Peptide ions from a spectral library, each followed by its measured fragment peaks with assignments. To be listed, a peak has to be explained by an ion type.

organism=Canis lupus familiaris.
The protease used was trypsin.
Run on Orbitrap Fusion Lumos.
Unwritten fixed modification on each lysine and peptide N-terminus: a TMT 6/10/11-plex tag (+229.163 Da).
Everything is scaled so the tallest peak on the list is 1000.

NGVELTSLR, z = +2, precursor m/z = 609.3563
(175.119 550) y1
(230.170 1000) tag ion
(271.177 151) y2-17
(288.203 123) y2
(344.213 316) b1
(358.207 93) y3-17
(401.234 173) b2
(500.302 230) b3
(589.366 227) y5
(629.345 769) b4
(718.404 349) y6
(742.433 365) b5
(825.464 133) b6-18
(843.476 166) b6
(874.503 190) y8
(912.505 175) b7-18
(930.510 182) b7
Certainty: very high

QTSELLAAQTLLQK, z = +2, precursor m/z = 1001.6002
(230.170 1000) tag ion
(330.234 121) a1
(358.229 374) b1
(376.276 383) y1
(459.277 110) b2
(504.334 415) y2
(546.311 92) b3
(617.419 215) y3
(647.357 147) a4
(675.352 539) b4
(730.501 133) y4
(760.436 110) a5
(788.436 587) b5
(831.549 166) y5
(901.521 463) b6
(972.559 440) b7
(1030.650 130) y7
(1043.595 271) b8
(1101.683 179) y8
(1171.654 127) b9
Certainty: very high